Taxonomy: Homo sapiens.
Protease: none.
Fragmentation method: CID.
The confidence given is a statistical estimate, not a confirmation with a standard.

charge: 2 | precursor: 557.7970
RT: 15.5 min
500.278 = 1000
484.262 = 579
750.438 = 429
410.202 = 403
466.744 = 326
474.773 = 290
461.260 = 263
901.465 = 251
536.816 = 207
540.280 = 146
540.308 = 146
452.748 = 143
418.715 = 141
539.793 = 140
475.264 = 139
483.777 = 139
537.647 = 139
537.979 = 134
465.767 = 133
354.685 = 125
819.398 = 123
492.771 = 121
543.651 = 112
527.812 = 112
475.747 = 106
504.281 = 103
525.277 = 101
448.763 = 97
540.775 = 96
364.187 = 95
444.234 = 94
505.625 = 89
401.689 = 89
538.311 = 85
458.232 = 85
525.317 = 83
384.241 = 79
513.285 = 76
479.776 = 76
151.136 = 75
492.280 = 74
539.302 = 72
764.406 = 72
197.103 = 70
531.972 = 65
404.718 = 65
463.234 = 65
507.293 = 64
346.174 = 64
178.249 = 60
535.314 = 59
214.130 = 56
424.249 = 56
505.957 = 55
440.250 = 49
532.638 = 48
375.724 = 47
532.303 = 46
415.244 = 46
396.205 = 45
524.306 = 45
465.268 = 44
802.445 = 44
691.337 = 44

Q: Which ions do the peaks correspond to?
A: y(6) (764.406), y(7) (901.465), b(2) (214.130), b(4) (507.293), b(6) 2+ (354.685), b(7) 2+ (418.715), b(2)-NH3 (197.103), b(6)-NH3 (691.337), b(6)-NH3 2+ (346.174), b(7)-NH3 (819.398), b(7)-NH3 2+ (410.202), b(8)-NH3 2+ (466.744)

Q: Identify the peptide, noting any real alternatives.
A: GRHRSNQLF [0.99]

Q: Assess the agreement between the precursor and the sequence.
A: From the calculated m/z, 557.7969, an error of +0.2 ppm follows.

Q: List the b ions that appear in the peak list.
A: b2, b4, b6 and b7.

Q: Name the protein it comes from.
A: Eukaryotic translation initiation factor 4 gamma 2 (EIF4G2, P78344), residues 399 to 407.